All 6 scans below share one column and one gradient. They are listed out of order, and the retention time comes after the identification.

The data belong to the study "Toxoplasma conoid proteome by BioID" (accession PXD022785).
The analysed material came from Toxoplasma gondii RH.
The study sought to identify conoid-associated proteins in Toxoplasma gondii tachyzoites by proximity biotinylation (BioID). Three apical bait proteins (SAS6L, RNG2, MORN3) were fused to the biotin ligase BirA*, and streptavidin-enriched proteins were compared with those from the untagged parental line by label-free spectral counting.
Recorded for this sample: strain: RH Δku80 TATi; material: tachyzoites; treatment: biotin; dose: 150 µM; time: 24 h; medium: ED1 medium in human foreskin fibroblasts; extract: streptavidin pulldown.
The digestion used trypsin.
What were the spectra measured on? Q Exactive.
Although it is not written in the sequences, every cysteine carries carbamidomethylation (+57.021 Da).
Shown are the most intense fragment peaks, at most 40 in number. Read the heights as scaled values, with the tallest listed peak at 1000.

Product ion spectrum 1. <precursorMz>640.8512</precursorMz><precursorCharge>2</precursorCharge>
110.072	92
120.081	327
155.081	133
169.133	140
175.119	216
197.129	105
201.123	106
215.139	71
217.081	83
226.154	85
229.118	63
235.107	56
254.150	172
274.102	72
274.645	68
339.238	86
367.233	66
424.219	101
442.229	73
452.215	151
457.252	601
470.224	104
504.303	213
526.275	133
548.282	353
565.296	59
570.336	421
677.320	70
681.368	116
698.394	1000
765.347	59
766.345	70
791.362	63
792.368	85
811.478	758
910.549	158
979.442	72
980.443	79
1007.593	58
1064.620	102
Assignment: TDGPVIQLPNAR - confident
Peak assignments:
- internal GP, 155.081
- internal PV-28, 169.133
- y1, 175.119
- internal PV, 197.129
- b2, 217.081
- internal GPV, 254.150
- b3, 274.102
- internal GPVI, 367.233
- a5, 442.229
- b5-18, 452.215
- y4, 457.252
- b5, 470.224
- y9(2+), 504.303
- b6-18, 565.296
- y5, 570.336
- y6-17, 681.368
- y6, 698.394
- y7, 811.478
- y8, 910.549
- y9, 1007.593
- y10, 1064.620
Retention time: 31.8 min

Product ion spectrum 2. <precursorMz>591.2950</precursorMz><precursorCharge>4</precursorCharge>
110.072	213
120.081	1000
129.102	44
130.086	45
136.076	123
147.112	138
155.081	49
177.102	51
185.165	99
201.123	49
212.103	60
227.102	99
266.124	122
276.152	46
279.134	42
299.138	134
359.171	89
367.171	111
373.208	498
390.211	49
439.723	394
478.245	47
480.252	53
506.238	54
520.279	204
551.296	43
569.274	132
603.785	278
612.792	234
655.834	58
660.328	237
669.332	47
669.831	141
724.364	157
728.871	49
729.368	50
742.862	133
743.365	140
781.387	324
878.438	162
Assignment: AGHTLASTNFHSLFPGGFFPEK - confident
Peak assignments:
- imm. H, 110.072
- imm. F, 120.081
- y1-18, 129.102
- y1-17, 130.086
- y1, 147.112
- internal PG, 155.081
- internal SL, 201.123
- internal PGG, 212.103
- internal PE, 227.102
- b3, 266.124
- y2, 276.152
- internal FPGG, 359.171
- b4, 367.171
- y3, 373.208
- y8(2+), 439.723
- b5, 480.252
- internal PGGFF, 506.238
- y4, 520.279
- b6, 551.296
- b11(2+), 569.274
- b12-18(2+), 603.785
- b12(2+), 612.792
- b13-18(2+), 660.328
- b13(2+), 669.332
- y6, 724.364
- b14(2+), 742.862
- b14(2+) 13C, 743.365
- y7, 781.387
- y8, 878.438
Retention time: 35.2 min

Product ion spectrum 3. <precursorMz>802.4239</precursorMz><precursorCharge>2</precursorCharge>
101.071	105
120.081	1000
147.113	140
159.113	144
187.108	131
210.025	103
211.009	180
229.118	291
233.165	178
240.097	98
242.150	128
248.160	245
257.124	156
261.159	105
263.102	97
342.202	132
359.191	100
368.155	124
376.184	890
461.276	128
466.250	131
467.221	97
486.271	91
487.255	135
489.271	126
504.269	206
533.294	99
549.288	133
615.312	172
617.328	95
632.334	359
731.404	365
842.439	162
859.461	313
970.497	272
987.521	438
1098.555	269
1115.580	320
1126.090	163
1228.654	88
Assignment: LDFLQQQVQQQTK - confident
Peak assignments:
- imm. Q, 101.071
- imm. F, 120.081
- y1, 147.113
- b2, 229.118
- internal FL-28, 233.165
- internal LQ, 242.150
- y2, 248.160
- internal QQ, 257.124
- internal FL, 261.159
- internal DF, 263.102
- y3-17, 359.191
- b3, 376.184
- a4, 461.276
- y4-18, 486.271
- y4-17, 487.255
- b4, 489.271
- y9-18(2+), 549.288
- y5-17, 615.312
- b5, 617.328
- y5, 632.334
- y6, 731.404
- y7-17, 842.439
- y7, 859.461
- y8-17, 970.497
- y8, 987.521
- y9-17, 1098.555
- y9, 1115.580
Retention time: 32.3 min

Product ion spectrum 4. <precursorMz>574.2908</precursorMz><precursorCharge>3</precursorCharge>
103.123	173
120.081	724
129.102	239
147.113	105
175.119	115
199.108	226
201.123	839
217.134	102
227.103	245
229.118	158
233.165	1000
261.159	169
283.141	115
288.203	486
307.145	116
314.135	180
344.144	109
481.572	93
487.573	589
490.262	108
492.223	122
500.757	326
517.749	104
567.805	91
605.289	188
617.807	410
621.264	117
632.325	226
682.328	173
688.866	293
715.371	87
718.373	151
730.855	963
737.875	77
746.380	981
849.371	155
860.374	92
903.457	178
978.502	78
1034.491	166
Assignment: FIPESIGKDIENACK - confident
Peak assignments:
- imm. F, 120.081
- y1-18, 129.102
- y1, 147.113
- a2, 233.165
- b2, 261.159
- y2, 307.145
- internal PES, 314.135
- y13(3+), 487.573
- y4, 492.223
- y9(2+), 517.749
- y11(2+), 617.807
- y5, 621.264
- y12(2+), 682.328
- y13(2+), 730.855
- y7, 849.371
- y9, 1034.491
Retention time: 31.2 min

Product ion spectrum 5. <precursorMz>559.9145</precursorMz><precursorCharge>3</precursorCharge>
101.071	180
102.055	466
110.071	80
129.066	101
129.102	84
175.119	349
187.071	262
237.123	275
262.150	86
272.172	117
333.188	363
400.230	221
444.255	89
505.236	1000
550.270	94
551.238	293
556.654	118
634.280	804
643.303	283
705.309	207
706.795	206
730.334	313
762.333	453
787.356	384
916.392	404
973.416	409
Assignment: RLEEDSGEGAEGDASR - confident
Peak assignments:
- internal GA-28, 101.071
- imm. E, 102.055
- internal GA, 129.066
- y1, 175.119
- internal GE, 187.071
- y2, 262.150
- y3, 333.188
- y5, 505.236
- y6, 634.280
- b5, 643.303
- y7, 705.309
- b6, 730.334
- y8, 762.333
- b7, 787.356
- b8, 916.392
- b9, 973.416
Retention time: 20.2 min

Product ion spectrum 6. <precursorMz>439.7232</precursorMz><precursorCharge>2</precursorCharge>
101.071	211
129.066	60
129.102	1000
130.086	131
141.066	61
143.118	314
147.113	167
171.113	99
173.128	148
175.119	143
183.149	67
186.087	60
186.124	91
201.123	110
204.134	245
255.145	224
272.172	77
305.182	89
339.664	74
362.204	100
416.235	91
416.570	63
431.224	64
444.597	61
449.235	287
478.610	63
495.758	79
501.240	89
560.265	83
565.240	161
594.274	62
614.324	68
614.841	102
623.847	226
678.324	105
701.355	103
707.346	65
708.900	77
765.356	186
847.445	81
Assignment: LSIM[Oxidation]ENR - confident
Peak assignments:
- a2, 173.128
- y1, 175.119
- b2, 201.123
- y5(2+), 339.664
- y4-64, 501.240
- y4, 565.240
- y5-64, 614.324
- y5, 678.324
- y6-64, 701.355
- y6, 765.356
Retention time: 23.5 min